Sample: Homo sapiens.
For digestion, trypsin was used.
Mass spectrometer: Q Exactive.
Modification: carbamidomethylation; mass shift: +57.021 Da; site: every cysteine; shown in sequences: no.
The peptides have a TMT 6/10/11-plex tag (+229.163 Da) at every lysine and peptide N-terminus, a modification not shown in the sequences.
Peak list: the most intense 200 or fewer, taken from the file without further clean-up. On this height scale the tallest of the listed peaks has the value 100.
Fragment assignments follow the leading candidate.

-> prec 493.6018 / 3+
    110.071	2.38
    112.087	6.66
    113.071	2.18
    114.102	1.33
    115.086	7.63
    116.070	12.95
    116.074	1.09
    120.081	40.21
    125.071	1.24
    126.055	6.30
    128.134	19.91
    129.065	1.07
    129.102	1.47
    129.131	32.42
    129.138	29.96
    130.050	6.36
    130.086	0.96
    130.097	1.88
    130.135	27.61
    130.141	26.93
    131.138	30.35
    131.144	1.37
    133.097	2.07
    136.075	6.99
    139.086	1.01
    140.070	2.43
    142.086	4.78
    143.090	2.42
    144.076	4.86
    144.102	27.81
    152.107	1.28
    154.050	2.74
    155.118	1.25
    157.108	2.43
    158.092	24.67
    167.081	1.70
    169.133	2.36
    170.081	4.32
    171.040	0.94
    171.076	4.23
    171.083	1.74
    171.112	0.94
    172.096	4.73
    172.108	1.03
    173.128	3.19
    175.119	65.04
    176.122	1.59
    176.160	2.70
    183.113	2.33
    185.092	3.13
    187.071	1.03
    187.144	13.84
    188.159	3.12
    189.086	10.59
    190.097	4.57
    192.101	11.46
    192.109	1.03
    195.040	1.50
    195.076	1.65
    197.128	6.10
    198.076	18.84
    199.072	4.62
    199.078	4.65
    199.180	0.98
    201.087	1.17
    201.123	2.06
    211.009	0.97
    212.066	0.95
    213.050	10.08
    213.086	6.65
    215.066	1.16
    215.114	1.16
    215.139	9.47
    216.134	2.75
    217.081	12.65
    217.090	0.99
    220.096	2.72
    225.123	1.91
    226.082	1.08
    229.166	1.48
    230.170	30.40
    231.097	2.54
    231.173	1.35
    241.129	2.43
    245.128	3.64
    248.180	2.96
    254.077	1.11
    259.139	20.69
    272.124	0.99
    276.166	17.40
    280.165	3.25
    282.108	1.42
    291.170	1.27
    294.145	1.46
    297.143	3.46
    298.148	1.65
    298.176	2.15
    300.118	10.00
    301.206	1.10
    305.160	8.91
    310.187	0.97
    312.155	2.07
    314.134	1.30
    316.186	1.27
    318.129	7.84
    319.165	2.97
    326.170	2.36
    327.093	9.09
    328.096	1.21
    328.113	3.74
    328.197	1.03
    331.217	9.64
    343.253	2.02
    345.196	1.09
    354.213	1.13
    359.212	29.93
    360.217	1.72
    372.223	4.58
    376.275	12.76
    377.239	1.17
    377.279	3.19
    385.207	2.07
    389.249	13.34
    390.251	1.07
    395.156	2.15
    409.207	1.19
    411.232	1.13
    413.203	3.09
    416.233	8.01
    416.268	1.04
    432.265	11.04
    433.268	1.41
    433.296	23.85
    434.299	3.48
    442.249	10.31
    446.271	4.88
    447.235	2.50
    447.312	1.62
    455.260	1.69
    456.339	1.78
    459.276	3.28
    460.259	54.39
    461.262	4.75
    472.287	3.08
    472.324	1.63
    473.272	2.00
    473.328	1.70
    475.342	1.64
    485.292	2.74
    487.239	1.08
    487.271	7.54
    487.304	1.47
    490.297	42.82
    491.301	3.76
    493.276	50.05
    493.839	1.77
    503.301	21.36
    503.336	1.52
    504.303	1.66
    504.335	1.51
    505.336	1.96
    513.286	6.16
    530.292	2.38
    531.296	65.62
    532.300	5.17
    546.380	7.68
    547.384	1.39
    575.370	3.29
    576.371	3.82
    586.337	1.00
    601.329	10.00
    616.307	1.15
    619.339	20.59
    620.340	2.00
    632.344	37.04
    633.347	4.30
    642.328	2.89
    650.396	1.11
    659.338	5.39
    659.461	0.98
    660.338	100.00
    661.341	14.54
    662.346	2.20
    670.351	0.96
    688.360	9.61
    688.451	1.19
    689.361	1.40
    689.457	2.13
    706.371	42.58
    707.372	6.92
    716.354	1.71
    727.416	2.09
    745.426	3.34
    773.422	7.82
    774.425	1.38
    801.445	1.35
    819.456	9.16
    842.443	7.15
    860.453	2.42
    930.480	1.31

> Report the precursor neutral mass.
From (m/z − 1.00728) × 3 we get 1477.784 Da.

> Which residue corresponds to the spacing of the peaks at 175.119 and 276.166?
gap=101.047; residue=threonine (T); residue mass=101.048

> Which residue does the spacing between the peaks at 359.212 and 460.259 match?
The spacing of 101.047 matches threonine (T), whose residue mass is 101.048.

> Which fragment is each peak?
| m/z | ion |
|---|---|
| 112.09 | immonium R-NH3 |
| 128.13 | tag reporter |
| 129.13 | tag reporter |
| 129.14 | tag reporter |
| 130.14 | tag reporter |
| 130.14 | tag reporter |
| 131.14 | tag reporter |
| 131.14 | tag reporter |
| 157.11 | y1-H2O |
| 158.09 | y1-NH3 |
| 173.13 | int. LS-CO |
| 175.12 | y1 |
| 176.12 | y1 13C |
| 183.11 | int. LS-H2O |
| 187.14 | int. TL-CO |
| 189.09 | int. SE-CO |
| 197.13 | int. TL-H2O |
| 199.07 | int. SE-H2O |
| 201.09 | int. AE |
| 201.12 | int. LS |
| 213.09 | int. ET-H2O |
| 215.14 | int. TL |
| 217.08 | int. SE |
| 230.17 | tag ion |
| 231.10 | int. ET |
| 231.17 | tag ion 13C |
| 259.14 | y2-NH3 |
| 276.17 | y2 |
| 298.18 | int. TLT-H2O |
| 300.12 | int. SET-H2O |
| 316.19 | int. TLT |
| 318.13 | int. SET |
| 331.22 | a1 |
| 359.21 | b1 |
| 360.22 | b1 13C |
| 372.22 | y3-NH3 |
| 389.25 | y3 |
| 390.25 | y3 13C |
| 432.27 | a2 |
| 433.27 | a2 13C |
| 442.25 | b2-H2O |
| 460.26 | b2 |
| 461.26 | b2 13C |
| 472.29 | y4-H2O |
| 473.27 | y4-NH3 |
| 490.30 | y4 |
| 491.30 | y4 13C |
| 503.30 | a3 |
| 504.30 | a3 13C |
| 513.29 | b3-H2O |
| 531.30 | b3 |
| 532.30 | b3 13C |
| 601.33 | y5-H2O |
| 619.34 | y5 |
| 620.34 | y5 13C |
| 632.34 | a4 |
| 633.35 | a4 13C |
| 642.33 | b4-H2O |
| 660.34 | b4 |
| 661.34 | b4 13C |
| 662.35 | b4 13C2 |
| 688.36 | y6-H2O |
| 689.36 | y6-H2O 13C |
| 706.37 | y6 |
| 707.37 | y6 13C |
| 745.43 | a5 |
| 773.42 | b5 |
| 774.43 | b5 13C |
| 801.45 | y7-H2O |
| 819.46 | y7 |
| 842.44 | b6-H2O |
| 860.45 | b6 |
| 930.48 | y8-H2O |

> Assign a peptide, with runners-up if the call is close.
ETAELSETLTR, probability 99%

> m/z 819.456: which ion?
The peak at m/z 819.456 is the ion y7, which here means the last 7 residues (LSETLTR), charge 1+.